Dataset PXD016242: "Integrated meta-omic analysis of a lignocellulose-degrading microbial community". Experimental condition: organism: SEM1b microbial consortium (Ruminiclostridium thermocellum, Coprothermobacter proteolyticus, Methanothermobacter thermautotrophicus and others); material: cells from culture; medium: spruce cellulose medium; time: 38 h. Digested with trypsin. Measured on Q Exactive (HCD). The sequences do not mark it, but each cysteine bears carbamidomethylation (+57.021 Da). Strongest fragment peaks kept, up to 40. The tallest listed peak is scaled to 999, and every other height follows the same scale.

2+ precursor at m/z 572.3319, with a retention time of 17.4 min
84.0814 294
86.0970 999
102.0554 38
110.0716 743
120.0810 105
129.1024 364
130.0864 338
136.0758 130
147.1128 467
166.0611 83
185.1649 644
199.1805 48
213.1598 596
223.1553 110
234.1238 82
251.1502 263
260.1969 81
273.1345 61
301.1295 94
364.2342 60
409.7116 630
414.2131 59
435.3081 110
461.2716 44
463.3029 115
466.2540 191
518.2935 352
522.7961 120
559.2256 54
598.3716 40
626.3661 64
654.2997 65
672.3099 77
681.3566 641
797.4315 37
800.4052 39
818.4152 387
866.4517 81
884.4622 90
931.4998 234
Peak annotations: 84.0814 (Imm-K-NH3), 86.0970 (Imm-L/I), 110.0716 (Imm-H), 129.1024 (y1-H2O), 130.0864 (y1-NH3), 136.0758 (Imm-Y), 147.1128 (y1), 185.1649 (a2), 213.1598 (b2), 223.1553 (int(LH-CO)), 251.1502 (int(LH)), 260.1969 (y2), 273.1345 (int(HY-CO)), 301.1295 (int(HY)), 364.2342 (int(LLH)), 409.7116 (y8++), 414.2131 (int(LHY)), 435.3081 (a4), 461.2716 (y5), 463.3029 (b4), 466.2540 (y9++), 518.2935 (y6), 522.7961 (y10++), 598.3716 (a5), 626.3661 (b5), 681.3566 (y7), 797.4315 (b8), 800.4052 (y8-H2O), 818.4152 (y8), 866.4517 (b9-H2O), 884.4622 (b9), 931.4998 (y9)
Sequences that fit:
1. VLLHYGGGSIK | almost certain
Elemental formula: C53H86N14O14; Calculated monoisotopic mass: 1142.6448 Da; Error: +3.9 ppm; Share of listed intensity explained: 94%; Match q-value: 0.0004; From protein: Iron-containing alcohol dehydrogenase (Cthe_0101, A3DBL3); Measured neutral mass: 1142.649 Da; Residues the ladder does not order: none